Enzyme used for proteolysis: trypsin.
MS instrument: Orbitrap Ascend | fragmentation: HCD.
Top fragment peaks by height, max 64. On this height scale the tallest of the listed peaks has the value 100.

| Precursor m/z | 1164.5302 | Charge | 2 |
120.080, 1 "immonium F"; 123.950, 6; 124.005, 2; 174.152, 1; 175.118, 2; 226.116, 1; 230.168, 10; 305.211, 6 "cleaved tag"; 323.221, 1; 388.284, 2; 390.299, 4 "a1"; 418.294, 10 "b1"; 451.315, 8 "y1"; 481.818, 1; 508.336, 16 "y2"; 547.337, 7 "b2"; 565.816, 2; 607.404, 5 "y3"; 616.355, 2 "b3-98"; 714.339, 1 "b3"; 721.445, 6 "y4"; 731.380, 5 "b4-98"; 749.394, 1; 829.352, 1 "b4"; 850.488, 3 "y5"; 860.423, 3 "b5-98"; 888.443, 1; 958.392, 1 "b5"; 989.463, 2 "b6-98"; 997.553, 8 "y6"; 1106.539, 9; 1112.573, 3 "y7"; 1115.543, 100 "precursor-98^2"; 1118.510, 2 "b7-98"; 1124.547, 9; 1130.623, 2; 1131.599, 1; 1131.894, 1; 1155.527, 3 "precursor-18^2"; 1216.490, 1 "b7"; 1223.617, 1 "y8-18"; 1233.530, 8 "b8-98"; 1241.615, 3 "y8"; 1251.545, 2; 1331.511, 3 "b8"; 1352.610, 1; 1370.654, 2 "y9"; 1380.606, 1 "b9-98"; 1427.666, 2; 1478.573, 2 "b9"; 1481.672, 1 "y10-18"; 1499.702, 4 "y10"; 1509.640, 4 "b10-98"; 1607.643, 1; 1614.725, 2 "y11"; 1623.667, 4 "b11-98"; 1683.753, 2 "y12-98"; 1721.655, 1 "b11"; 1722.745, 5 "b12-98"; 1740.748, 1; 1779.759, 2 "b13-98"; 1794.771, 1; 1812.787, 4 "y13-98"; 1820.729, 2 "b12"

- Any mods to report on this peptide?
  Yes. To be listed: a TMTpro tag on the N-terminus, phosphorylation on S3 and a TMTpro tag on K14.

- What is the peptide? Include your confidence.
  [+304.2071]-IES[+79.9663]DEEEDFENVGK[+304.2071] (99%)

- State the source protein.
  Remodeling and spacing factor 1 (RSF1, Q96T23, Homo sapiens), residues 1343 to 1356.

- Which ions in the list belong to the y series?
  y1, y2, y3, y4, y5, y6, y7, y8, y9, y10 and y11.

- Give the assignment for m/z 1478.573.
  The ion observed at m/z 1478.573 is b9. It represents the first 9 residues (IESDEEEDF), charge 1+.

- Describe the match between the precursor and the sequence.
  The m/z should be 1164.5424 in theory, so the error is -10.5 ppm.